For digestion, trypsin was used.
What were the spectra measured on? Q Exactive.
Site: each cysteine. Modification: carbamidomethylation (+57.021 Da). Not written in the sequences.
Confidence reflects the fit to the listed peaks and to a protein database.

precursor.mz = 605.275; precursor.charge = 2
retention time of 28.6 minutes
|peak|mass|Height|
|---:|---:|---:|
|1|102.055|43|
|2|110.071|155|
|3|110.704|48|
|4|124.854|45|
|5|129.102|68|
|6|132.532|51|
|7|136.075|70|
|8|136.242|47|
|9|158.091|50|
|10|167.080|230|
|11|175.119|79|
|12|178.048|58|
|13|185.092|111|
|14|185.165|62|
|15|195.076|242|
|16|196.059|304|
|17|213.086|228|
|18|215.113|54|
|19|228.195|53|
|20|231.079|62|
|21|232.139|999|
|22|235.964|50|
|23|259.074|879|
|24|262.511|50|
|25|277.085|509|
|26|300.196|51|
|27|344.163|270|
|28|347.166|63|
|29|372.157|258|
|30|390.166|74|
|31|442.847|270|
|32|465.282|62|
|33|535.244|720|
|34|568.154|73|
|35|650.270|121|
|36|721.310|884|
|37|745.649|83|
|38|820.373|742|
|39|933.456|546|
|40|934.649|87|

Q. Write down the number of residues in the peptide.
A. 11 residues in total.

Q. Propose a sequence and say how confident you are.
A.
1. EM(ox)IVADSTDGR 99%

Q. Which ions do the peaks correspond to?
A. 175.12 y1; 232.14 y2; 347.17 y3; 535.24 y5; 650.27 y6; 721.31 y7; 820.37 y8; 933.46 y9; 277.09 b2; 390.17 b3; 158.09 y1-NH3; 215.11 y2-NH3; 213.09 b2-CH4SO; 259.07 b2-H2O; 372.16 b3-H2O; 102.06 a1